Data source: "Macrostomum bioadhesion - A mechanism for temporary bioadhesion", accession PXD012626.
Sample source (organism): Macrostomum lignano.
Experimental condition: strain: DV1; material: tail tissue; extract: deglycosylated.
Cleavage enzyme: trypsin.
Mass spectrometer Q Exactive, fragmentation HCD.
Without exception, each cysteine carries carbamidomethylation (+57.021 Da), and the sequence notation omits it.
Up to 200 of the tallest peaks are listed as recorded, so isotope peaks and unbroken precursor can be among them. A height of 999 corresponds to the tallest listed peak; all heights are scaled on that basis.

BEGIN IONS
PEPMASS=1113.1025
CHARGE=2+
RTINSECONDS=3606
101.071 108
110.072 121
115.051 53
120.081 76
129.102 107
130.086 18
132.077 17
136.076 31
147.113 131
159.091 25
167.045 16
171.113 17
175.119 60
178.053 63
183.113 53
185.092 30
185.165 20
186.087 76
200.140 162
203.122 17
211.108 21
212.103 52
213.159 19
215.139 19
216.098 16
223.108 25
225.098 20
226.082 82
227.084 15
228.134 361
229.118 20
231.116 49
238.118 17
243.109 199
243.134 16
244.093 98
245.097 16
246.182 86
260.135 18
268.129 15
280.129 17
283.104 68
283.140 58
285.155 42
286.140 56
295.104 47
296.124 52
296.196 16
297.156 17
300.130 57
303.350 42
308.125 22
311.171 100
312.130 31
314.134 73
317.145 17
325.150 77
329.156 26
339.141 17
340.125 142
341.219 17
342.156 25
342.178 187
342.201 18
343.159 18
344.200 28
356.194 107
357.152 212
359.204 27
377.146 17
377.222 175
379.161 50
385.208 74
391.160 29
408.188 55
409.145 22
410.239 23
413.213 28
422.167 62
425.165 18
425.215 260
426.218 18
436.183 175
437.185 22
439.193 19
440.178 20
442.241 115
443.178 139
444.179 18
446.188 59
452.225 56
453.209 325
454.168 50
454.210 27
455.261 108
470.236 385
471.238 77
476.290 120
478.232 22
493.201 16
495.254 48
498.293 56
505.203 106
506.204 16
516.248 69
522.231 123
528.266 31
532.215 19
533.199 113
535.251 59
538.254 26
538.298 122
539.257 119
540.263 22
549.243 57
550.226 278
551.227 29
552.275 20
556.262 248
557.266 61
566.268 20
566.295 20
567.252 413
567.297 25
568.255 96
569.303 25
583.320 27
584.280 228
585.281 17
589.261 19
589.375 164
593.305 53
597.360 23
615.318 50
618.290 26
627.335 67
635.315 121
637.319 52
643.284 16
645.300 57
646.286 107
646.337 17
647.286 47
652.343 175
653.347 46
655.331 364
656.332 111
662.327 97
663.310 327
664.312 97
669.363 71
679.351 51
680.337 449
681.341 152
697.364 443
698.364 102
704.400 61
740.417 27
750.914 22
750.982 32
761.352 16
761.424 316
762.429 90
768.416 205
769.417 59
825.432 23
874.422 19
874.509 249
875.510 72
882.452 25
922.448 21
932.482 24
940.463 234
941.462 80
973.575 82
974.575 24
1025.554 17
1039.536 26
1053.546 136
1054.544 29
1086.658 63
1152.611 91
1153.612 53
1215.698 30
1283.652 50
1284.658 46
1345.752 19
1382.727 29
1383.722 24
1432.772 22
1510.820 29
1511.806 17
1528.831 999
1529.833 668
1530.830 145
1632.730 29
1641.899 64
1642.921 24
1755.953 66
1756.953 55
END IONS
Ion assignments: 147.113 [y1+ +K] | 246.182 [y2+ +V] | 377.222 [y3+ +M] | 476.290 [y4+ +V] | 589.375 [y5+ +I] | 704.400 [y6+ +D] | 761.424 [y7+ +G] | 874.509 [y8+ +I] | 973.575 [y9+ +V] | 1086.658 [y10+ +L] | 1215.698 [y11+ +E] | 1528.831 [y14+ +PSE] | 1755.953 [y16+ +NI] | 115.051 [b2+ +GG] | 243.109 [b3+ +Q] | 357.152 [b4+ +N] | 470.236 [b5+ +L] | 584.280 [b6+ +N] | 697.364 [b7+ +I] | 129.102 [y1-H2O+] | 130.086 [y1-NH3+] | 1510.820 [y14-H2O+] | 225.098 [b3-H2O+] | 226.082 [b3-NH3+] | 339.141 [b4-H2O+] | 340.125 [b4-NH3+] | 452.225 [b5-H2O+] | 453.209 [b5-NH3+] | 566.268 [b6-H2O+] | 567.252 [b6-NH3+] | 679.351 [b7-H2O+] | 680.337 [b7-NH3+] | 329.156 [a4+] | 442.241 [a5+] | 171.113 [internal-IG] | 185.092 [internal-PS] | 185.165 [internal-LV-CO] | 186.087 [internal-GQ] | 200.140 [internal-NL-CO] | 203.122 [internal-VM-CO] | 213.159 [internal-LV] | 215.139 [internal-EL-CO] | 228.134 [internal-NL] | 229.118 [internal-DI] | 231.116 [internal-VM] | 243.134 [internal-EL] | 286.140 [internal-IGD] | 296.124 [internal-PSE-H2O] | 300.130 [internal-GQN] | 314.134 [internal-PSE] | 341.219 [internal-LNI] | 342.178 [internal-NLN] | 342.201 [internal-ELV] | 344.200 [internal-IVM] | 356.194 [internal-QNL] | 385.208 [internal-VIGD] | 413.213 [internal-GQNL] | 443.178 [internal-PSEE] | 455.261 [internal-NLNI] | 556.262 [internal-PSEEL] | 655.331 [internal-PSEELV] | 101.071 [imm. Q] | 227.084 [b3-NH3+ M+1] | 444.179 [internal-PSEE M+1] | 454.210 [b5-NH3+ M+1] | 471.238 [b5+ M+1] | 557.266 [internal-PSEEL M+1] | 568.255 [b6-NH3+ M+1] | 585.281 [b6+ M+1] | 656.332 [internal-PSEELV M+1] | 681.341 [b7-NH3+ M+1] | 698.364 [b7+ M+1] | 762.429 [y7+ M+1] | 875.510 [y8+ M+1] | 974.575 [y9+ M+1] | 1529.833 [y14+ M+1] | 1530.830 [y14+ M+2] | 1756.953 [y16+ M+1]
What it could be:
* GGQNLNIPSEELVIGDIVMVK	secure, 99%
Modifications: none
Elemental formula: C97H165N25O32S
Mass error: +5.9 ppm
Intensity explained: 60%
Backbone bonds with an ion: 17 of 20
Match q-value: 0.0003
Measured neutral mass: 2224.190 Da